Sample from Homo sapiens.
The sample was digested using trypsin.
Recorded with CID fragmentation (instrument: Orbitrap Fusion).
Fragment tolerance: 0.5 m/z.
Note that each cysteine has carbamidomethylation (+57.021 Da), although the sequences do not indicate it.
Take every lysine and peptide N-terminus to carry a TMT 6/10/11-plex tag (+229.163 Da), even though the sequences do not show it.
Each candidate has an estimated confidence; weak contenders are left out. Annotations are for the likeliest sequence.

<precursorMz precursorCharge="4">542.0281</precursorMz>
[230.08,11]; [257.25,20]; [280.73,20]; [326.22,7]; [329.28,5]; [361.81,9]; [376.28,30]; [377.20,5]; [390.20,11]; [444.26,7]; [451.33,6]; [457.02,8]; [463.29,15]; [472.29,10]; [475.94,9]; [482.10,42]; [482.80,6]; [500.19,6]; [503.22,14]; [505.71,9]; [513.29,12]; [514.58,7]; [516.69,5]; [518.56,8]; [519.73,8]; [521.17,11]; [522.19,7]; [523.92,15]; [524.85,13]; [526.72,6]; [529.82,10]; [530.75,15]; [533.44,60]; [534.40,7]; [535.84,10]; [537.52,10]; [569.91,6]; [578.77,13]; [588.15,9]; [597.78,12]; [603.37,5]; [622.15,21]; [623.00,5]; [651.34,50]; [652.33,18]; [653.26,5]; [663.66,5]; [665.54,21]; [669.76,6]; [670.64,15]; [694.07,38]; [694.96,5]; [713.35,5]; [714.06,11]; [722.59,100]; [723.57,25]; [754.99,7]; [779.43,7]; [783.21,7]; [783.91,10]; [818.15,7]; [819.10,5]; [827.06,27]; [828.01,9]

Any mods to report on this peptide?
Nope.

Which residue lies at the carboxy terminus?
K, that is, lysine.

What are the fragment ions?
376.28 [y1]; 513.29 [y2]; 257.25 [y2^2]; 578.77 [y9^2]; 622.15 [y10^2]; 665.54 [y11^2]; 694.07 [y12^2]; 722.59 [y13^2]; 482.10 [y13^3]; 651.34 [b4]; 779.43 [b6]; 754.99 [b14^2]; 827.06 [b16^2]; 505.71 [b9^2 or y14^3]; 377.20 [y1+i]; 652.33 [b4+i]

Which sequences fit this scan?
GFCGAGGSSSRPSAGSHK [0.99]

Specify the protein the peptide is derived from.
Transmembrane protein 131 (TMEM131, Q92545), residues 1195 to 1212.

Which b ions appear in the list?
b4, b6, b14 and b16.